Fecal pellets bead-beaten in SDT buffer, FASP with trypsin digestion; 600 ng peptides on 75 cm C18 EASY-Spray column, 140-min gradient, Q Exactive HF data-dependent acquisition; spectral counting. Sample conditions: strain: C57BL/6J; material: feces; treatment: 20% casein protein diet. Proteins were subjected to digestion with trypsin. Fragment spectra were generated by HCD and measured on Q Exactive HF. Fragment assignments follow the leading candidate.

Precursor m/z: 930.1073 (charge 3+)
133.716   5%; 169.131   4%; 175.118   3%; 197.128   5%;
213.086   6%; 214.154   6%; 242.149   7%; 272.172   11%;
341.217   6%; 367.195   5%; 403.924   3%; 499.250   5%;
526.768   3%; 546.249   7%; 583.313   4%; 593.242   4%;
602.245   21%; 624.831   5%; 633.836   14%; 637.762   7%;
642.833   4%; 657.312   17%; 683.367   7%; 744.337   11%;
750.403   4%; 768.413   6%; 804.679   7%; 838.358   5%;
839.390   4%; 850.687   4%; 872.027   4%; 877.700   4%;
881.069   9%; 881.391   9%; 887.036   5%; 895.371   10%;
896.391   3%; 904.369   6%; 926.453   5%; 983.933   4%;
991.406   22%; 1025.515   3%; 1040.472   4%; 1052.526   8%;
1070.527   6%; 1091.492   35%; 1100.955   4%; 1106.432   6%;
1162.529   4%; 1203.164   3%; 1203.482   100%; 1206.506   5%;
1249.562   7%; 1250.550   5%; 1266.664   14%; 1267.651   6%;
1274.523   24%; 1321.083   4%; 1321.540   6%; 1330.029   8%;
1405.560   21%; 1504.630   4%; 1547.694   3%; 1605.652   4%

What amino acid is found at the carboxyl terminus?
Arginine, i.e. R.

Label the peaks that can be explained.
- y1 +R, 175.118
- y2 +P, 272.172
- y5 +PC[+57.0215]Q, 657.312
- y6 +S, 744.337
- y7 +C[+57.0215], 904.369
- y8 +S, 991.406
- y9 +D, 1106.432
- y10 +P, 1203.482
- y10++, 602.245
- y11 +A, 1274.523
- y11++, 637.762
- y12 +M, 1405.560
- y13 +V, 1504.630
- b2 +QI, 242.149
- b3 +V, 341.217
- b8, 768.413
- y10-H2O++, 593.242
- b8-H2O, 750.403
- b12-H2O, 1052.526
- b14-H2O, 1266.664
- b14-NH3, 1267.651
- a2, 214.154
- int(PD), 213.086
- int(PSVTGG), 499.250

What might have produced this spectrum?
1. QIVSGPSVTGGSITVMAPDSC[+57.0215]SPC[+57.0215]QPR, 0.99

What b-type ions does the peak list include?
b2, b3 and b8.

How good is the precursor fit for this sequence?
The m/z should be 930.1069 in theory, so the error is +0.4 ppm.

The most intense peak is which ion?
m/z 1203.482 = y10; the last 10 residues (PDSCSPCQPR), charge 1+.